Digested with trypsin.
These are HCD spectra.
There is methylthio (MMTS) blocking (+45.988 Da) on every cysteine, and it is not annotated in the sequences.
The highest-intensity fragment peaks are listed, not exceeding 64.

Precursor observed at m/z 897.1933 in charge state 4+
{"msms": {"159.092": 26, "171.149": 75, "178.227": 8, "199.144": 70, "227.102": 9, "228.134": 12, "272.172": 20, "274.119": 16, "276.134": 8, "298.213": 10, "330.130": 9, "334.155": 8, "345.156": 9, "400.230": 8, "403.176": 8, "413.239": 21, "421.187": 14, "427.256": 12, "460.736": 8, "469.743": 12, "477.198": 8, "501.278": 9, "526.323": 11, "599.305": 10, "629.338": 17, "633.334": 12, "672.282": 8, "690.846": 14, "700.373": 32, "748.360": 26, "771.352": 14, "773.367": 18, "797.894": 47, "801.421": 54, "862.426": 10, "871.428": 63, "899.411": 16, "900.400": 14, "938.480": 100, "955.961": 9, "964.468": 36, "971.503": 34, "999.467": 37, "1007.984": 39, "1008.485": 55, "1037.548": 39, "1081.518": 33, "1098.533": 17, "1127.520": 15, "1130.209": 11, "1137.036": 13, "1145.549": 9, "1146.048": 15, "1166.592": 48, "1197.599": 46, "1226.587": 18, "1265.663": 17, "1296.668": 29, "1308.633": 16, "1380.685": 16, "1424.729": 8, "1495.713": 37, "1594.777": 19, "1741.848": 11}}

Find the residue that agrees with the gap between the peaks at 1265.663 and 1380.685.
Spacing 115.022 -> aspartate (D), residue mass 115.027.

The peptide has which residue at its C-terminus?
Arginine [R].

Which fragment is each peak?
159.092 → imm(W)
171.149 → a2
199.144 → b2
227.102 → int PE
228.134 → int VQ
272.172 → y2
274.119 → int SW
276.134 → int QF
298.213 → b3
330.130 → int VDD
334.155 → int WF
400.230 → y3
403.176 → int FSW-H2O
413.239 → b4
421.187 → int FSW
427.256 → int VVDI
460.736 → y8-H2O^2
469.743 → y8^2
477.198 → int FVDD
501.278 → y4
526.323 → b5
599.305 → b11^2
629.338 → y5
633.334 → y11^2
690.846 → y12^2
700.373 → y6
748.360 → y13^2
797.894 → y14^2
801.421 → y7
862.426 → y15-H2O^2
871.428 → y15^2
938.480 → y8
955.961 → y16-NH3^2
964.468 → y16^2
971.503 → b9
999.467 → y17-NH3^2
1007.984 → y17^2
1008.485 → y17^2 isotope
1037.548 → y9
1081.518 → y18^2
1137.036 → y19-NH3^2
1145.549 → y19^2
1146.048 → y19^2 isotope
1166.592 → y10
1197.599 → b11
1265.663 → y11
1296.668 → b12
1380.685 → y12
1424.729 → b13
1495.713 → y13
1594.777 → y14
1741.848 → y15

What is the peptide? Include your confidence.
- VVVDISKDDPEVQFSWFVDDVEVHTAQTQPR, probability 0.99

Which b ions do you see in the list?
b2, b3, b4, b5, b9, b11, b12 and b13.

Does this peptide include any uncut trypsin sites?
Yes: after K7 (1 in all).

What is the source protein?
Ig gamma-1 chain C region, membrane-bound form (Ighg1, P01869), residues 139 to 169; it is shared, with other genes numbering 3.